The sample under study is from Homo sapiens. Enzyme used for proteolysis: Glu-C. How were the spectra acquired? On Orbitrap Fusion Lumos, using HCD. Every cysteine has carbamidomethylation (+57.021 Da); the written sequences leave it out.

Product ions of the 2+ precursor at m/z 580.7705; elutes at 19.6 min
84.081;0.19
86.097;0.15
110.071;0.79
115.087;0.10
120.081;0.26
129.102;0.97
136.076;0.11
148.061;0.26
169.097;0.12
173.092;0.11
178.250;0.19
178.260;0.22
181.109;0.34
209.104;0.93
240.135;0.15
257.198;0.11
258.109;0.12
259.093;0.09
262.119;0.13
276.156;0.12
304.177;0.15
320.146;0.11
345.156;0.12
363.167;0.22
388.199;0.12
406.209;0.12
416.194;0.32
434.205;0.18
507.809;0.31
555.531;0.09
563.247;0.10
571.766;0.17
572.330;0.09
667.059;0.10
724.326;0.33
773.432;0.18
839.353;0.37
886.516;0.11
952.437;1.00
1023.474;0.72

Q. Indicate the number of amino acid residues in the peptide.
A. It contains 10 residues.

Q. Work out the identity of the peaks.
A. 148.061: y1 | 724.326: y6 | 839.353: y7 | 952.437: y8 | 1023.474: y9 | 209.104: b2 | 304.177: b3-H2O | 181.109: a2 | 571.766: parent-H2O²⁺ | 86.097: imm L/I | 110.071: imm H | 120.081: imm F

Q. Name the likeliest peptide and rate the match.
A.
#1 HAIDSFREGE (prob. 99%)

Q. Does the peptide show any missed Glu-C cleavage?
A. Missed cleavage count: 1; located after E8.

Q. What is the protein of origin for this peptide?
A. U4/U6.U5 tri-snRNP-associated protein 1 (SART1, O43290), residues 261 to 270.

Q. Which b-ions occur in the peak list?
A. b2.

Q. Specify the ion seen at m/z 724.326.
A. The peak at m/z 724.326 comes from y6, that is, the last 6 residues (SFREGE), charge 1+.